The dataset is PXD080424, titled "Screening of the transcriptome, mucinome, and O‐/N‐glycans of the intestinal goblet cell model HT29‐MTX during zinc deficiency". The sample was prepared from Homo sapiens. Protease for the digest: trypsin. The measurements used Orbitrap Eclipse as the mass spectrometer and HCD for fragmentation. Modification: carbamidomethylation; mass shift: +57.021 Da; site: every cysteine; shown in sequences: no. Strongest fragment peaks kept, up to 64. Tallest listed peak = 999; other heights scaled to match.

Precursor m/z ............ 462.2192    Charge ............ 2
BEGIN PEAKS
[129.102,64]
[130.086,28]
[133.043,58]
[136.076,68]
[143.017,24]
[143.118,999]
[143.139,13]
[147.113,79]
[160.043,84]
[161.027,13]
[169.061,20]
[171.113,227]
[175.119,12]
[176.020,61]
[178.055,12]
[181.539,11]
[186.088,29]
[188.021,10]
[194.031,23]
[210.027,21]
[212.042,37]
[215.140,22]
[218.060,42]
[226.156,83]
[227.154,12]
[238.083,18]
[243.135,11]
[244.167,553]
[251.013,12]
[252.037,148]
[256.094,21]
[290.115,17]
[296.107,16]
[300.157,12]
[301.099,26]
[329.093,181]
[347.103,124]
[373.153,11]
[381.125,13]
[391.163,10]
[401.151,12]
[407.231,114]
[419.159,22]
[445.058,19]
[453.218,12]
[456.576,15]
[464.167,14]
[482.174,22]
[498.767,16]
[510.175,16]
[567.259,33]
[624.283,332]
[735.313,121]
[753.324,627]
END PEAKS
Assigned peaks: y1-H2O+ = 129.102, y1-NH3+ = 130.086, Imm-C(cam) = 133.043, Imm-Y = 136.076, a2+ = 143.118, y1+ = 147.113, b2+ = 171.113, LE-CO internal = 215.140, GC internal = 218.060, y2-H2O+ = 226.156, LE internal = 243.135, y2+ = 244.167, b3+ = 300.157, EGC-H2O internal = 329.093, EGC internal = 347.103, GCY internal = 381.125, y3+ = 407.231, parent-H2O++ = 453.218, y4+ = 567.259, y5+ = 624.283, y6-H2O+ = 735.313, y6+ = 753.324
Top candidate: GLEGCYPK, secure
Mods: only the fixed ones; Precursor mass error: +2.2 ppm; Bonds covered: 6 of 7; Neutral mass: 922.424 Da